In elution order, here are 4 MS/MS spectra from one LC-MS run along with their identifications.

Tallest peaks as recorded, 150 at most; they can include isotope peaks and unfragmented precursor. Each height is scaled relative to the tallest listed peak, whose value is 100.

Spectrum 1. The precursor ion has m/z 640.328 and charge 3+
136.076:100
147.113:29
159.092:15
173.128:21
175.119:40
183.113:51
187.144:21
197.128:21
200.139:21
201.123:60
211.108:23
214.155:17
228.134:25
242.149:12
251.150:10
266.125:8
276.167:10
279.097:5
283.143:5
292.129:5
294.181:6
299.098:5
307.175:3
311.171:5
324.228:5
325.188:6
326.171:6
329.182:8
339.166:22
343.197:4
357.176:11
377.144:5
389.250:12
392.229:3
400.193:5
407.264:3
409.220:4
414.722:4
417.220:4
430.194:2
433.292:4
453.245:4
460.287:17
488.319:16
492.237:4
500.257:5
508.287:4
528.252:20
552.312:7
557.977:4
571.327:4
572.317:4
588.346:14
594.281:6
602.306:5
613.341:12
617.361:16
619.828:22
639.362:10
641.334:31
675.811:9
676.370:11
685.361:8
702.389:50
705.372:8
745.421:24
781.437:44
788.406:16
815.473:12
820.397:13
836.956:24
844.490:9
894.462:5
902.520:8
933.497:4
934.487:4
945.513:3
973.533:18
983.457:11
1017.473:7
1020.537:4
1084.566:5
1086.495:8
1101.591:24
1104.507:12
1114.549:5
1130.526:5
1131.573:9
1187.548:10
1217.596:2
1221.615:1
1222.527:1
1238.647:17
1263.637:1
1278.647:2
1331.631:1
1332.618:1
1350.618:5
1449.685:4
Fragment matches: 175.119 = y1 +R; 460.287 = y4 +TLA; 588.346 = y5 +Q; 702.389 = y6 +N; 815.473 = y7 +L; 1131.573 = y10 +NDS; 1278.647 = y11 +F; 400.193 = b3 +DRQ; 528.252 = b4 +Q; 788.406 = b6 +LF; 1017.473 = b8 +ND; 1104.507 = b9 +S; 1217.596 = b10 +L; 1331.631 = b11 +N; 685.361 = y6-17; 1114.549 = y10-17; 1086.495 = b9-18; 500.257 = a4; 325.188 = int. QTL-18; 343.197 = int. QTL; 377.144 = int. FND; 430.194 = int. NDSL
Rank 1: DRQQLFNDSLNQTLAR
Match probability: 99%

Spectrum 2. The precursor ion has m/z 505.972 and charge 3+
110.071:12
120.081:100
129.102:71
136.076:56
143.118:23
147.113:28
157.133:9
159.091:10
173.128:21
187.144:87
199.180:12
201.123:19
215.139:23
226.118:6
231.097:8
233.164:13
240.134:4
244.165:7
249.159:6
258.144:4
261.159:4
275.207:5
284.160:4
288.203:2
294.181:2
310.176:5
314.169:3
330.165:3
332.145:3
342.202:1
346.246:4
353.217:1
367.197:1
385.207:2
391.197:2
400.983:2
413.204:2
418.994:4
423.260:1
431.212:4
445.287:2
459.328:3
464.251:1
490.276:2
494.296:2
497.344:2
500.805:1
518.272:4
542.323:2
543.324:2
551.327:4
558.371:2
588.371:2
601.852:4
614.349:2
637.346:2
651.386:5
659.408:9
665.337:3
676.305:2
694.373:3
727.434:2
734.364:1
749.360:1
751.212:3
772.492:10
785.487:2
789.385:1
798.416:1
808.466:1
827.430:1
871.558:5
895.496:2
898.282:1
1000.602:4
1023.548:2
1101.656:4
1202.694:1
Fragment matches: 147.113 = y1 +K; 275.207 = y2 +K; 346.246 = y3 +A; 459.328 = y4 +I; 588.371 = y5 +E; 659.408 = y6 +A; 772.492 = y7 +I; 871.558 = y8 +V; 1000.602 = y9 +E; 500.805 = y9^2+; 1101.656 = y10 +T; 551.327 = y10^2+; 1202.694 = y11 +T; 601.852 = y11^2+; 651.386 = y12^2+ +V; 215.139 = b2 +TI; 129.102 = y1-18; 542.323 = y10-18^2+; 187.144 = a2; 314.169 = int. IAE; 330.165 = int. TEV; 332.145 = int. TTE; 342.202 = int. EVI; 385.207 = int. AEIA; 431.212 = int. VTTE
Rank 1: TIVTTEVIAEIAKK
Match probability: 99%

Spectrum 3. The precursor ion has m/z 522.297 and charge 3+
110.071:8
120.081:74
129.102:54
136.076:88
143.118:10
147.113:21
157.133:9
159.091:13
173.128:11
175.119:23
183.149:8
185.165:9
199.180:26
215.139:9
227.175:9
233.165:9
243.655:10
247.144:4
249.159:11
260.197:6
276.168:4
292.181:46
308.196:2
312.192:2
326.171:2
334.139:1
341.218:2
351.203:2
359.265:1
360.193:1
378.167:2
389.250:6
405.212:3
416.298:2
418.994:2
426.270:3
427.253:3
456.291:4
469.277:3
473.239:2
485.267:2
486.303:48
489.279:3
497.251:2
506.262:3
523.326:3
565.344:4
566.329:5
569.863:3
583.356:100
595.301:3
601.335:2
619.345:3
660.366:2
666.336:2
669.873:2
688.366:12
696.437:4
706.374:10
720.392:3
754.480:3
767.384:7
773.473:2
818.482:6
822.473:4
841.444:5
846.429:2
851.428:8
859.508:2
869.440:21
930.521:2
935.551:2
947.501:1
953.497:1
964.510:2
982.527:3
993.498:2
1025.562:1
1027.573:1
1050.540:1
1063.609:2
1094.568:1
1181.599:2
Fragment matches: 175.119 = y1 +R; 389.250 = y3 +LT; 486.303 = y4 +P; 243.655 = y4^2+; 583.356 = y5 +P; 292.181 = y5^2+; 696.437 = y6 +L; 859.508 = y7 +Y; 276.168 = b2 +KF; 405.212 = b3 +E; 506.262 = b4 +T; 619.345 = b5 +L; 706.374 = b6 +S; 869.440 = b7 +Y; 982.527 = b8 +L; 469.277 = y4-17; 565.344 = y5-18; 566.329 = y5-17; 601.335 = b5-18; 688.366 = b6-18; 851.428 = b7-18; 964.510 = b8-18; 841.444 = a7; 215.139 = int. TL; 308.196 = int. LPP; 312.192 = int. PLT; 378.167 = int. FET; 120.081 = imm. F; 136.076 = imm. Y
Rank 1: KFETLSYLPPLTR
Match probability: 99%

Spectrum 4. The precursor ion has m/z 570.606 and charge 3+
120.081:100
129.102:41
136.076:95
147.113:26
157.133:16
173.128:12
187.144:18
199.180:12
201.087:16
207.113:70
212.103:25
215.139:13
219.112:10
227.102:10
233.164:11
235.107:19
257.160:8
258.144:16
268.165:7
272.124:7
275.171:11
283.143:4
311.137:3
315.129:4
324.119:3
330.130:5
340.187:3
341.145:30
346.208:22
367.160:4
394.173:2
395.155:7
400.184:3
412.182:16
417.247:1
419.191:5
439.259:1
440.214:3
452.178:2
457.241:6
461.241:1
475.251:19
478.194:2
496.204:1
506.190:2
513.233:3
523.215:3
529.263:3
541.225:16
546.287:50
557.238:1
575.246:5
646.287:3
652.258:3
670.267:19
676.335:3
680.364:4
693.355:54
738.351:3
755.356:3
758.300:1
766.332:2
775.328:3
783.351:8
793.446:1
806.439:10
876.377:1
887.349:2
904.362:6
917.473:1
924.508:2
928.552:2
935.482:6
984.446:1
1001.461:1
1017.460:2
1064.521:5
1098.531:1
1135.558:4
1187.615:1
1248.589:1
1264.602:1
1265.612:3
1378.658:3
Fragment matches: 147.113 = y1 +K; 275.171 = y2 +Q; 346.208 = y3 +A; 475.251 = y4 +E; 546.287 = y5 +A; 693.355 = y6 +F; 806.439 = y7 +L; 935.482 = y8 +E; 1064.521 = y9 +E; 1135.558 = y10 +A; 1264.602 = y11 +E; 1378.658 = y12 +N; 738.351 = y13^2+ +P; 235.107 = b2 +AY; 575.246 = b5 +PNE; 646.287 = b6 +A; 775.328 = b7 +E; 904.362 = b8 +E; 1017.460 = b9 +L; 129.102 = y1-18; 257.160 = y2-18; 258.144 = y2-17; 457.241 = y4-18; 529.263 = y5-17; 676.335 = y6-17; 917.473 = y8-18; 557.238 = b5-18; 758.300 = b7-17; 887.349 = b8-17; 207.113 = a2; 876.377 = a8; 201.087 = int. EA; 212.103 = int. PN; 219.112 = int. FA; 272.124 = int. AEA; 315.129 = int. NEA; 330.130 = int. EAE; 341.145 = int. PNE; 400.184 = int. AEAQ; 412.182 = int. PNEA; 419.191 = int. FAEA; 461.241 = int. ELFA; 541.225 = int. PNEAE; 670.267 = int. PNEAEE; 120.081 = imm. F; 136.076 = imm. Y
Rank 1: AYPNEAEELFAEAQK
Match probability: 99%

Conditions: Protease: trypsin. Spectrometer: Q Exactive HF.